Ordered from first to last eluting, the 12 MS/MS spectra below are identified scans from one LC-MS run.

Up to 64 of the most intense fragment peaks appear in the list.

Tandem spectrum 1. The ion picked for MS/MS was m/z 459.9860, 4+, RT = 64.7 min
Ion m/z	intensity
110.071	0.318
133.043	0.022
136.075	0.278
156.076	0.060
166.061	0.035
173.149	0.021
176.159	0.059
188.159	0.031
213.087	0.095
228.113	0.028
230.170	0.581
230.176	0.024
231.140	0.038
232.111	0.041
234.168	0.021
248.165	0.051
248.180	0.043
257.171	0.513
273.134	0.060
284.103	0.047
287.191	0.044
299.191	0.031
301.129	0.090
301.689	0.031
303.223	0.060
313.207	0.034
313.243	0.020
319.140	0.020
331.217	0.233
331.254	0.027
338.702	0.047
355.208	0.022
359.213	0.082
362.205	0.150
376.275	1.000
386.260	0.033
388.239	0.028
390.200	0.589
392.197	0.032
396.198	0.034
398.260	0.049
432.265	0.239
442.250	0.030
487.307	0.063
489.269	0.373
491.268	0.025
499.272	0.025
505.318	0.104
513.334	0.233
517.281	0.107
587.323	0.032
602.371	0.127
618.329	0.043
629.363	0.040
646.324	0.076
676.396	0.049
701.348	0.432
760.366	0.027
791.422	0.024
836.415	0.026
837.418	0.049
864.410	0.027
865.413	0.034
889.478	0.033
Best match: [TMT6plex]-TEGENC[Carbamidomethyl]VNTPEK[TMT6plex] at M+1 - very strong, 99%
Modified residues: a TMT 6/10/11-plex tag on the N-terminus, carbamidomethylation on C6 and a TMT 6/10/11-plex tag on K12
Formula: C70[13C]8H128N18[15N]2O28S
Explained intensity: 38%
Matched peaks: 133.043 imm(C(cam)), 230.170 cleaved tag, 301.689 y(3)++, 303.223 a(1), 331.217 b(1), 376.275 y(1), 432.265 a(2), 442.250 b(2)-H2O, 487.307 y(2)-H2O, 499.272 b(3)-H2O, 505.318 y(2), 517.281 b(3), 602.371 y(3), 618.329 a(4), 646.324 b(4), 760.366 b(5)

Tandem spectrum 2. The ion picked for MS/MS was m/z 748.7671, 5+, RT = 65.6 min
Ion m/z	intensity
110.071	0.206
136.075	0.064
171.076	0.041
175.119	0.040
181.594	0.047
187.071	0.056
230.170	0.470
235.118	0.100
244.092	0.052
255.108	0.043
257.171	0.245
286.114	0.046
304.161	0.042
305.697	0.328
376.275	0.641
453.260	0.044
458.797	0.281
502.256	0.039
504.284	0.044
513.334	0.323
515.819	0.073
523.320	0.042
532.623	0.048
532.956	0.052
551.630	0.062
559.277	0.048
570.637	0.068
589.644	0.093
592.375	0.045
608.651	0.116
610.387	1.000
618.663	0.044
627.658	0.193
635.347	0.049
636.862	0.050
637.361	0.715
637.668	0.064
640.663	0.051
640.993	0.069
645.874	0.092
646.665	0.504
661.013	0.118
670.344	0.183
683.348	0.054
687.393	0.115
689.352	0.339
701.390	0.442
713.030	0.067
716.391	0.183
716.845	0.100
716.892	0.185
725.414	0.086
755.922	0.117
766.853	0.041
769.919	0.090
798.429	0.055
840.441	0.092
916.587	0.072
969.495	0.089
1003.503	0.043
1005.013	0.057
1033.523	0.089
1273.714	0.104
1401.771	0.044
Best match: [TMT6plex]-LK[TMT6plex]TDNAGDQHGGGGGGGAGAAGGGGGENYDDPHK[TMT6plex] at M+1 - very strong, 98%
Modified residues: a TMT 6/10/11-plex tag on the N-terminus, a TMT 6/10/11-plex tag on K2 and a TMT 6/10/11-plex tag on K34
Formula: C146[13C]12H243N46[15N]3O56
Explained intensity: 82%
Matched peaks: 110.071 imm(H), 136.075 imm(Y), 187.071 internal-GE, 230.170 cleaved tag, 235.118 internal-PH, 244.092 internal-DQ, 257.171 y(2)++, 305.697 y(3)++, 376.275 y(1), 458.797 b(4)++, 502.256 y(6)++, 513.334 y(2), 515.819 b(5)++, 532.623 b(11)+++, 532.956 b(11)+++ iso1, 551.630 b(12)+++, 559.277 y(7)++, 570.637 b(13)+++, 589.644 b(14)+++, 592.375 y(3)-H2O, 608.651 b(15)+++, 610.387 y(3), 627.658 b(16)+++, 637.361 b(8)++, 646.665 b(17)+++, 670.344 b(18)+++, 689.352 b(19)+++, 701.390 b(9)++, 713.030 b(20)+++, 725.414 y(4), 769.919 b(10)++, 798.429 b(11)++, 840.441 y(5), 916.587 b(4), 969.495 b(17)++, 1003.503 y(6), 1005.013 b(18)++, 1033.523 b(19)++, 1273.714 b(8), 1401.771 b(9)

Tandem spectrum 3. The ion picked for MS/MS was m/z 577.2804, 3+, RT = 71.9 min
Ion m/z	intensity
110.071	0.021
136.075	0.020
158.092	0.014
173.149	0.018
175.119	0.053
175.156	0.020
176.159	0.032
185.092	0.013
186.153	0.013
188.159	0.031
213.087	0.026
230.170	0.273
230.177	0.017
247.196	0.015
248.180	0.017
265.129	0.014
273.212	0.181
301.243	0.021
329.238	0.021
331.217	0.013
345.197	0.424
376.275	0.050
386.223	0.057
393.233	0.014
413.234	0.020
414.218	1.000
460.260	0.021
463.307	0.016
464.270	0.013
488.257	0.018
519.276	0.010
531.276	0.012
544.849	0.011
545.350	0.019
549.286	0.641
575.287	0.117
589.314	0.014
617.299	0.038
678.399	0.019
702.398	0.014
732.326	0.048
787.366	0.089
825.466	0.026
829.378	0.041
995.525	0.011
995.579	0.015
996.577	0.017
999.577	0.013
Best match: [TMT6plex]-TEDPDLPDENQAR at M+1 - strong, 90%
Modified residues: a TMT 6/10/11-plex tag on the N-terminus
Formula: C68[13C]4H114N19[15N]O29
Explained intensity: 20%
Matched peaks: 158.092 y(1)-NH3, 175.119 y(1), 230.170 cleaved tag, 331.217 b(1), 460.260 b(2), 488.257 y(4), 575.287 b(3), 617.299 y(5), 732.326 y(6), 787.366 b(5), 829.378 y(7)

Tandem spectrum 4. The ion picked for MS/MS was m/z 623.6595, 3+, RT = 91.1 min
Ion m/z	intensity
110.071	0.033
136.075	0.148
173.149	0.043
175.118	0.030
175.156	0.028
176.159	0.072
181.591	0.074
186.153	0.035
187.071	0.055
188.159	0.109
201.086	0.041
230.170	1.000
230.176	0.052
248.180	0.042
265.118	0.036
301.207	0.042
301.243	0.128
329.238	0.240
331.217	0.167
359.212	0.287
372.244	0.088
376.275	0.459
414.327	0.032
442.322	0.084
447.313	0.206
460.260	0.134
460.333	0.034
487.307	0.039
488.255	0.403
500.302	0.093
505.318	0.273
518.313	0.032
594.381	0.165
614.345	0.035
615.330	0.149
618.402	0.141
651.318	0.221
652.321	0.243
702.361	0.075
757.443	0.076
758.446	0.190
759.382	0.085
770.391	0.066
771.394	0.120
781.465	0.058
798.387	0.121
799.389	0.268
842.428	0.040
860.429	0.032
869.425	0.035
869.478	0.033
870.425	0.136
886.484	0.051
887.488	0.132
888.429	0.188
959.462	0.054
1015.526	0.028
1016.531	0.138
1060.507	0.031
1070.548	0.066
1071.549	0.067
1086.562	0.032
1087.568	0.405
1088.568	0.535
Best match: [TMT6plex]-AAQN[Deamidated]SGEAEYIEK[TMT6plex] - very strong, 99%
Modified residues: a TMT 6/10/11-plex tag on the N-terminus, deamidation on N4 and a TMT 6/10/11-plex tag on K13
Formula: C75[13C]8H131N17[15N]2O29
Explained intensity: 34%
Matched peaks: 136.075 imm(Y), 230.170 cleaved tag, 301.207 b(1), 372.244 b(2), 376.275 y(1), 487.307 y(2)-H2O, 500.302 b(3), 505.318 y(2), 615.330 b(4), 618.402 y(3), 702.361 b(5), 759.382 b(6), 781.465 y(4), 860.429 a(7), 888.429 b(7), 959.462 b(8)

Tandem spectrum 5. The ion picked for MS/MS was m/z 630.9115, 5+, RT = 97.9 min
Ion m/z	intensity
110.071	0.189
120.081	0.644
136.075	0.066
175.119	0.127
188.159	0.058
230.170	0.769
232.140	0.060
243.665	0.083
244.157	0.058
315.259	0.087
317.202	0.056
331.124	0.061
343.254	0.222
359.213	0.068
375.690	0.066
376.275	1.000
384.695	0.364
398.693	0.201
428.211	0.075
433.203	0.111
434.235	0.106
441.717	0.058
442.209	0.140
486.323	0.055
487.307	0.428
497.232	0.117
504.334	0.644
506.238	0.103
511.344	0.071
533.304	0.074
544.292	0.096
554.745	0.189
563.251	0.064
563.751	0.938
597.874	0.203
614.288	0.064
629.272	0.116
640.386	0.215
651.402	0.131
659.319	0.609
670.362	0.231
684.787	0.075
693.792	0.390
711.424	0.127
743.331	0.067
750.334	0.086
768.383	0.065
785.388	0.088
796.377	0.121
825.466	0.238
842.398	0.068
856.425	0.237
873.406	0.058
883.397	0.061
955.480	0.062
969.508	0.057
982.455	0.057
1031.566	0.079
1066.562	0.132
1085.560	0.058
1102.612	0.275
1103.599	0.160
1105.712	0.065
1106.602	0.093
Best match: [TMT6plex]-EGQDHSQDMELVETRPSGDGTFQK[TMT6plex] at M+1 - very strong, 99%
Modified residues: a TMT 6/10/11-plex tag on the N-terminus and a TMT 6/10/11-plex tag on K24
Formula: C126[13C]8H211N35[15N]2O48S
Explained intensity: 64%
Matched peaks: 110.071 imm(H), 120.081 imm(F), 230.170 cleaved tag, 244.157 y(2)-NH3++, 331.124 internal-SQD, 359.213 b(1), 376.275 y(1), 398.693 b(5)++, 433.203 b(6)-H2O++, 442.209 b(6)++, 486.323 y(2)-H2O, 487.307 y(2)-NH3, 497.232 b(7)-H2O++, 504.334 y(2), 506.238 b(7)++, 544.292 b(3), 554.745 b(8)-H2O++, 563.751 b(8)++, 629.272 b(9)++, 651.402 y(3), 659.319 b(4), 684.787 b(10)-H2O++, 693.792 b(10)++, 750.334 b(11)++, 768.383 a(5), 785.388 y(19)+++, 796.377 b(5)

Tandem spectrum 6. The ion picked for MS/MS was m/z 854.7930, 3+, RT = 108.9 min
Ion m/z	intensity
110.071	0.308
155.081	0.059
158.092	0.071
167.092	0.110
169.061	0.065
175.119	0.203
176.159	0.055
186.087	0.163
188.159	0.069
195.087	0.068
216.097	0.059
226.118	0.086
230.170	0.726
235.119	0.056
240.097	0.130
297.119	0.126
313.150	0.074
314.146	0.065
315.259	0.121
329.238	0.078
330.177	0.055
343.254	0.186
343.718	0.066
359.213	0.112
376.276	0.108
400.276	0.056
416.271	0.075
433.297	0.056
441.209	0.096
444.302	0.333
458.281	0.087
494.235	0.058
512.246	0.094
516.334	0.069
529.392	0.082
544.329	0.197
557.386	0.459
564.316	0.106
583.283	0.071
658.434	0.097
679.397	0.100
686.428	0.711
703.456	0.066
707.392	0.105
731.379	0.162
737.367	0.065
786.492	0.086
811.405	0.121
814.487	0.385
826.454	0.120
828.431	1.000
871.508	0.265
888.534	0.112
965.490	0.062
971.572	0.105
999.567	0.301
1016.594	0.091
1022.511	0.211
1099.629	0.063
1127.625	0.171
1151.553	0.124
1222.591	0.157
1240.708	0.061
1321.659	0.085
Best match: [TMT6plex]-LTLEQGQQLVAEGHPGASQAAAR at M+1 - very strong, 99%
Modified residues: a TMT 6/10/11-plex tag on the N-terminus
Formula: C106[13C]4H182N33[15N]O36
Explained intensity: 77%
Matched peaks: 110.071 imm(H), 155.081 internal-PG, 158.092 y(1)-NH3, 167.092 internal-GH-CO, 175.119 y(1), 186.087 internal-QG, 195.087 internal-GH, 216.097 internal-SQ, 226.118 internal-PGA, 230.170 cleaved tag, 235.119 internal-HP, 313.150 internal-PGAS, 314.146 internal-QGQ, 315.259 a(1), 343.254 b(1), 441.209 internal-PGASQ, 444.302 b(2), 512.246 internal-PGASQA, 529.392 a(3), 557.386 b(3), 658.434 a(4), 686.428 b(4), 731.379 y(8), 786.492 a(5), 811.405 y(9)-NH3, 814.487 b(5), 828.431 y(9), 871.508 b(6), 965.490 y(10), 971.572 a(7), 999.567 b(7), 1022.511 y(11), 1099.629 a(8), 1127.625 b(8), 1151.553 y(12), 1222.591 y(13), 1240.708 b(9), 1321.659 y(14)

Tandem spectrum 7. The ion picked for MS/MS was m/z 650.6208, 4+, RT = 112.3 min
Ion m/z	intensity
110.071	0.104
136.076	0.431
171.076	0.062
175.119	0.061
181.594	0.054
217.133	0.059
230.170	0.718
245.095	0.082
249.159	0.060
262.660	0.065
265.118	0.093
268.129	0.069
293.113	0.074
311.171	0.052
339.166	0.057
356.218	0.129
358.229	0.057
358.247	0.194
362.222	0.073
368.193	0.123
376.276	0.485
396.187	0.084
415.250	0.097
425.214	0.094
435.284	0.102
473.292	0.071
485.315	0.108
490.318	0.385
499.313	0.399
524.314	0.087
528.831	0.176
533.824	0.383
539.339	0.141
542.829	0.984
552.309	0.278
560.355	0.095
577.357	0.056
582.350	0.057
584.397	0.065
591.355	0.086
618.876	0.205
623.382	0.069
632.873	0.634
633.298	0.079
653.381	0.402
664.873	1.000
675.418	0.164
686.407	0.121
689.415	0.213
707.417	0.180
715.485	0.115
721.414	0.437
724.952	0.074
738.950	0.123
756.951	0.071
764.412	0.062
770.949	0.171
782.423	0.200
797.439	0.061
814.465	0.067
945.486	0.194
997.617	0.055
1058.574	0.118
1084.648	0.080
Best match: [TMT6plex]-QK[TMT6plex]PGQSPM[Oxidation]LVIYEYNK[TMT6plex] at M+1 - strong, 95%; else [TMT6plex]-QK[TMT6plex]PGQSP[Oxidation]MLVIYEYNK[TMT6plex] at M+1 - very weak, 5%
These differ only in where the modification sits.
Modified residues: a TMT 6/10/11-plex tag on the N-terminus, a TMT 6/10/11-plex tag on K2, oxidation on M8 and a TMT 6/10/11-plex tag on K16
Formula: C110[13C]12H195N24[15N]3O32S
Explained intensity: 63%
Matched peaks, taking the likeliest candidate: 136.076 imm(Y), 230.170 cleaved tag, 245.095 internal-PM[Oxidation], 265.118 internal-YE-CO, 293.113 internal-YE, 358.229 b(1), 358.247 b(2)++, 376.276 y(1), 435.284 b(4)++, 473.292 y(2)-NH3, 490.318 y(2), 499.313 b(5)++, 533.824 b(6)-H2O++, 542.829 b(6)++, 582.350 b(7)-H2O++, 591.355 b(7)++, 653.381 y(3), 664.873 b(8)++, 715.485 b(2), 721.414 b(9)++, 764.412 y(4)-H2O, 770.949 b(10)++, 782.423 y(4), 945.486 y(5), 997.617 b(5), 1058.574 y(6), 1084.648 b(6)

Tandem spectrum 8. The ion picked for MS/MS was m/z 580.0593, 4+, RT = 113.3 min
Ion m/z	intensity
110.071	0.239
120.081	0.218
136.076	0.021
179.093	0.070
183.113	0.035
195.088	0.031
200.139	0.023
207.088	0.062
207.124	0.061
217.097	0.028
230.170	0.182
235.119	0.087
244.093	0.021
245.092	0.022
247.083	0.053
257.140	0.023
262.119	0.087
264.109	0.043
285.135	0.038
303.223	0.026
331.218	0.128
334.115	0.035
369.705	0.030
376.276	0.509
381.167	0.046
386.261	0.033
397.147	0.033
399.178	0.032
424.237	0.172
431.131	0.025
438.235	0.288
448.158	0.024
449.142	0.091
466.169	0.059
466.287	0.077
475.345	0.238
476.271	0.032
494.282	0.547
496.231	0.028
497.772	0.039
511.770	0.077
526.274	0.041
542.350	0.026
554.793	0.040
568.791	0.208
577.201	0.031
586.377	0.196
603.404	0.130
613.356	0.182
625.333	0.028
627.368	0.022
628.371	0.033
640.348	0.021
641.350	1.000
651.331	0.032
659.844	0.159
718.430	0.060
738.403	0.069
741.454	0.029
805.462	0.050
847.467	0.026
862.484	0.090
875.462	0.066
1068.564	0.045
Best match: [TMT6plex]-TYFPHFNLS[Dehydrated]HGSDQVK[TMT6plex] - strong, 90%
Modified residues: a TMT 6/10/11-plex tag on the N-terminus, dehydration on S9 and a TMT 6/10/11-plex tag on K16
Formula: C102[13C]8H159N25[15N]2O28
Explained intensity: 86%
Matched peaks: 110.071 imm(H), 120.081 imm(F), 136.076 imm(Y), 179.093 internal-S[Dehydrated]H-CO, 183.113 internal-LS[Dehydrated], 195.088 internal-HG, 207.088 internal-S[Dehydrated]H, 207.124 internal-PH-CO, 230.170 cleaved tag, 235.119 internal-PH, 244.093 internal-DQ, 257.140 internal-HF-CO, 262.119 internal-FN, 264.109 internal-S[Dehydrated]HG, 285.135 internal-HF, 303.223 a(1), 331.218 b(1), 376.276 y(1), 397.147 internal-HGSD, 399.178 internal-HFN, 438.235 b(5)++, 466.287 a(2), 475.345 y(2), 476.271 b(2)-H2O, 494.282 b(2), 496.231 internal-PHFN, 511.770 b(6)++, 526.274 y(8)-NH3++, 568.791 b(7)++, 586.377 y(3)-NH3, 603.404 y(3), 613.356 a(3), 625.333 b(8)++, 641.350 b(3), 651.331 b(9)-NH3++, 659.844 b(9)++, 718.430 y(4), 738.403 b(4), 805.462 y(5), 847.467 a(5), 862.484 y(6), 875.462 b(5), 1068.564 y(8)

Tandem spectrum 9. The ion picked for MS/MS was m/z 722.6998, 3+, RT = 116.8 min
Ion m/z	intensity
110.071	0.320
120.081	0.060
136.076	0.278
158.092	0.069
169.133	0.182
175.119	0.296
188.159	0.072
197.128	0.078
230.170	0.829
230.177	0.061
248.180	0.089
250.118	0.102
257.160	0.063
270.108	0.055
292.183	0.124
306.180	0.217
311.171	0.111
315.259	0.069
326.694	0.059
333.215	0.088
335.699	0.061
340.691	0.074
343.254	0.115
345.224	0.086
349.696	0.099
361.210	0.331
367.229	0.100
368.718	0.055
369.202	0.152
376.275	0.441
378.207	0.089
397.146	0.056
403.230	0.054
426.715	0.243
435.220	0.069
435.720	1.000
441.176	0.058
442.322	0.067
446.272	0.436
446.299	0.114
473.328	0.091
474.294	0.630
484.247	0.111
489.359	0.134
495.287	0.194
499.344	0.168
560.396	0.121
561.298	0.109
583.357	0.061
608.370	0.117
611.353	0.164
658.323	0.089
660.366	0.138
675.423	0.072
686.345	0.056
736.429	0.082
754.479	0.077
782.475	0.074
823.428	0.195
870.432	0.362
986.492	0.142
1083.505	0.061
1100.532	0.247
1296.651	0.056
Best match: [TMT6plex]-MIHSGDPVNYYVDTAVR - very strong, 99%
Modified residues: a TMT 6/10/11-plex tag on the N-terminus
Formula: C93[13C]4H149N24[15N]O29S
Explained intensity: 73%
Specificity: one end was not made by the enzyme
Matched peaks: 110.071 imm(H), 136.076 imm(Y), 158.092 y(1)-NH3, 169.133 internal-PV-CO, 175.119 y(1), 197.128 internal-PV, 230.170 cleaved tag, 257.160 y(2)-NH3, 270.108 internal-GDP, 306.180 b(3)++, 311.171 internal-PVN, 333.215 a(1), 340.691 b(4)-H2O++, 345.224 y(3), 349.696 b(4)++, 361.210 b(1), 369.202 b(5)-H2O++, 378.207 b(5)++, 397.146 internal-HSGD, 426.715 b(6)-H2O++, 435.720 b(6)++, 441.176 internal-NYY, 446.272 y(4), 446.299 a(2), 474.294 b(2), 484.247 b(7)++, 561.298 y(5), 583.357 a(3), 611.353 b(3), 660.366 y(6), 823.428 y(7), 870.432 b(6), 986.492 y(8), 1083.505 y(9)-NH3, 1100.532 y(9), 1296.651 y(11)

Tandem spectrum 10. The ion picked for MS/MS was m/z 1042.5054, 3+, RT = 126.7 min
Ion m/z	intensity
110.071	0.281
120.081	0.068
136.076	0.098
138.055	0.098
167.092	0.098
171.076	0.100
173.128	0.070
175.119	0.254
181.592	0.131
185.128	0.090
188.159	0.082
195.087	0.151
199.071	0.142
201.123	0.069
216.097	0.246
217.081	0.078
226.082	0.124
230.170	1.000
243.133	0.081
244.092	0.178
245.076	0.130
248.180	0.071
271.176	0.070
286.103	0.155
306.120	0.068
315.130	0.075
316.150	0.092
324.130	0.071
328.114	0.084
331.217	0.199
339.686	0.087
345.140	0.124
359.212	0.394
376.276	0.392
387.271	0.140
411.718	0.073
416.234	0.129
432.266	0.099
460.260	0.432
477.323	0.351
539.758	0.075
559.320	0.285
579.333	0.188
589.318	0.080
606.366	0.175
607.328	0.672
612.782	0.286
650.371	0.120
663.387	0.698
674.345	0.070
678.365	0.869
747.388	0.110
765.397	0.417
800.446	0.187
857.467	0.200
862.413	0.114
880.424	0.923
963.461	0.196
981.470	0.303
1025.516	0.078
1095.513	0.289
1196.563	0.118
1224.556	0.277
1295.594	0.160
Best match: [TMT6plex]-ETFASDTNEALASLDESQEGHGETK[TMT6plex] at M+1 - very strong, 99%
Modified residues: a TMT 6/10/11-plex tag on the N-terminus and a TMT 6/10/11-plex tag on K25
Formula: C125[13C]8H208N32[15N]2O52
Explained intensity: 82%
Matched peaks: 110.071 imm(H), 120.081 imm(F), 167.092 internal-GH-CO, 173.128 internal-SL-CO, 185.128 internal-AL, 195.087 internal-GH, 199.071 internal-DT-H2O, 201.123 internal-SL, 216.097 internal-TN, 217.081 internal-DT, 226.082 internal-NE-H2O, 230.170 cleaved tag, 244.092 internal-NE, 245.076 internal-DE, 306.120 internal-EGH-H2O, 315.130 internal-NEA, 316.150 internal-SLD, 324.130 internal-EGH, 331.217 a(1), 345.140 internal-TNE, 359.212 b(1), 376.276 y(1), 432.266 a(2), 460.260 b(2), 477.323 y(2), 579.333 a(3), 589.318 b(3)-H2O, 606.366 y(3), 607.328 b(3), 650.371 a(4), 663.387 y(4), 678.365 b(4), 747.388 b(5)-H2O, 765.397 b(5), 800.446 y(5), 857.467 y(6), 862.413 b(6)-H2O, 880.424 b(6), 963.461 b(7)-H2O, 981.470 b(7), 1095.513 b(8), 1196.563 a(9), 1224.556 b(9), 1295.594 b(10)

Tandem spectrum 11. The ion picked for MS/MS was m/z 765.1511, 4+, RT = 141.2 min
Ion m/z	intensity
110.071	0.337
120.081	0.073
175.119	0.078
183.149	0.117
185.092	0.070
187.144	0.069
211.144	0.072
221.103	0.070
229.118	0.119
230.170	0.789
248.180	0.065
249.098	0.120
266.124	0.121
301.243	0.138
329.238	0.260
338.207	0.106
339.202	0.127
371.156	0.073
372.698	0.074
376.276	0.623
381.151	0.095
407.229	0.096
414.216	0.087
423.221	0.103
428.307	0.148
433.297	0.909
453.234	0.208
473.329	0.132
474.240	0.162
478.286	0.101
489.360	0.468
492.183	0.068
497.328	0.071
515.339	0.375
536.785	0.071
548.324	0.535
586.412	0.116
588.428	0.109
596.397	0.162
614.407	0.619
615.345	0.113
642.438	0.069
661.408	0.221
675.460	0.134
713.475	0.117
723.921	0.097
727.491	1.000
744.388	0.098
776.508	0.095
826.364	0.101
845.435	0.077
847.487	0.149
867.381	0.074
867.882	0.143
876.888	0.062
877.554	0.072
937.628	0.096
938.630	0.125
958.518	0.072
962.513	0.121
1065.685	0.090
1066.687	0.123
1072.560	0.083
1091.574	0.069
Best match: [TMT6plex]-TFHETLNC[Carbamidomethyl]C[Carbamidomethyl]GSNTLTTLTTSVLK[TMT6plex] at M+1 - strong, 95%
Modified residues: a TMT 6/10/11-plex tag on the N-terminus, carbamidomethylation on C8, carbamidomethylation on C9 and a TMT 6/10/11-plex tag on K23
Formula: C125[13C]8H220N32[15N]2O43S2
Explained intensity: 33%
Matched peaks: 110.071 imm(H), 120.081 imm(F), 230.170 cleaved tag, 372.698 b(4)++, 376.276 y(1), 414.216 b(5)-H2O++, 423.221 b(5)++, 478.286 b(2), 489.360 y(2), 536.785 b(7)++, 588.428 y(3), 615.345 b(3), 675.460 y(4), 744.388 b(4), 776.508 y(5), 845.435 b(5), 867.381 b(13)-H2O++, 867.882 b(13)-H2O++ iso1, 877.554 y(6), 958.518 b(6), 1072.560 b(7)

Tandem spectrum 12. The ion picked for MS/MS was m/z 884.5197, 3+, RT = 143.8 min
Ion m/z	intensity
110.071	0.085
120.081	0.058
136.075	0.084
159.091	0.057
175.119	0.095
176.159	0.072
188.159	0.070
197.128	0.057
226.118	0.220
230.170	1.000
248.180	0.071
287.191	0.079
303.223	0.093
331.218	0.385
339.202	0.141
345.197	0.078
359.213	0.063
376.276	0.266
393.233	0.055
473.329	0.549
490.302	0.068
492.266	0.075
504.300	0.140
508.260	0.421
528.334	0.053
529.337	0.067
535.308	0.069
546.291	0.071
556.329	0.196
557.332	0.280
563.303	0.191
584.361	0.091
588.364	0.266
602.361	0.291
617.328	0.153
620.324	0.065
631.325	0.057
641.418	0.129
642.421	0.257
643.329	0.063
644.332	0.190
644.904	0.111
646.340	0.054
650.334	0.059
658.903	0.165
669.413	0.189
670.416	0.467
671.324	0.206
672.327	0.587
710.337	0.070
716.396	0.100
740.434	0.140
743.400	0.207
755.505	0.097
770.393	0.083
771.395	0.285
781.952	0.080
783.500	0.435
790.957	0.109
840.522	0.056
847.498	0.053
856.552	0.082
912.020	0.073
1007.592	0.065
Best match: [TMT6plex]-EGFSK[TMT6plex]PVIYTLENIQPK[TMT6plex] at M+1 - very strong, 99%
Modified residues: a TMT 6/10/11-plex tag on the N-terminus, a TMT 6/10/11-plex tag on K5 and a TMT 6/10/11-plex tag on K17
Formula: C115[13C]12H203N24[15N]3O33
Explained intensity: 42%
Matched peaks: 120.081 imm(F), 136.075 imm(Y), 230.170 cleaved tag, 331.218 a(1), 339.202 internal-IQP, 359.213 b(1), 376.276 y(1), 473.329 y(2), 504.300 b(5)++, 535.308 a(3), 563.303 b(3), 584.361 y(3)-NH3, 602.361 b(7)++, 641.418 internal-SK[TMT6plex]PV, 642.421 internal-SK[TMT6plex]PV iso1, 650.334 b(4), 658.903 b(8)++, 740.434 b(9)++, 781.952 b(10)-H2O++, 790.957 b(10)++, 847.498 b(11)++, 912.020 b(12)++, 1007.592 b(5)

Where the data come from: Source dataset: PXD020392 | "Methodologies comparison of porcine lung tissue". The sample under study is from Sus scrofa domesticus. The study compares lung proteomes of control pigs and pigs that breathed hydrogen sulfide, using this as a test case for MS2, SPS-MS3 and real-time-search MS3 acquisition of TMT-labelled peptides. All conditions are pooled in one TMT 11-plex, so each run holds a mix of control and H2S samples and differs only in acquisition method. Sample conditions: material: lung tissue; tmt mix: control and hydrogen sulfide inhalation lung samples; fraction: fraction 4. Enzymatic digestion was performed using trypsin. MS2 spectra: HCD, acquired on Orbitrap Fusion Lumos.